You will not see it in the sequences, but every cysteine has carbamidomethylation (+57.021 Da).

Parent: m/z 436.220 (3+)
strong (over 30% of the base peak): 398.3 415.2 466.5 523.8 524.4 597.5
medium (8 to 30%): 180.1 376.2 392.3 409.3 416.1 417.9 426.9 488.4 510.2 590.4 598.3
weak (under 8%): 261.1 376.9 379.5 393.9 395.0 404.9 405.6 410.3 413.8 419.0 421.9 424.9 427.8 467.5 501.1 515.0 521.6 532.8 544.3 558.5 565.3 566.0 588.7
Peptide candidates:
- IM[+15.9949]DTRADEIAR, confident
Backbone bonds with an ion: 5 of 10
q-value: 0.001
Neutral mass: 1305.638 Da
Order not fixed by the main ion series: T4-D7, I9-R11
Annotated peaks: 180.1 [y3++], 488.4 [y4], 466.5 [y8++], 523.8 [y9++], 597.5 [y10++], 261.1 [b2], 376.2 [b3]

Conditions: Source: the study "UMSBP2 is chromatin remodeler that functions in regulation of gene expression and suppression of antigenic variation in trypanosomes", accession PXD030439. The origin of the sample is Trypanosoma brucei. Sample details: material: cell lysate; treatment: affinity pull-down with TbUMSBP2 bait; extract: high-salt eluate, SDS-PAGE gel band, tryptic digest. Protease: trypsin. The fragmentation method was CID, and the measurements were made on LTQ Orbitrap. Fragment tolerance: 0.5 m/z.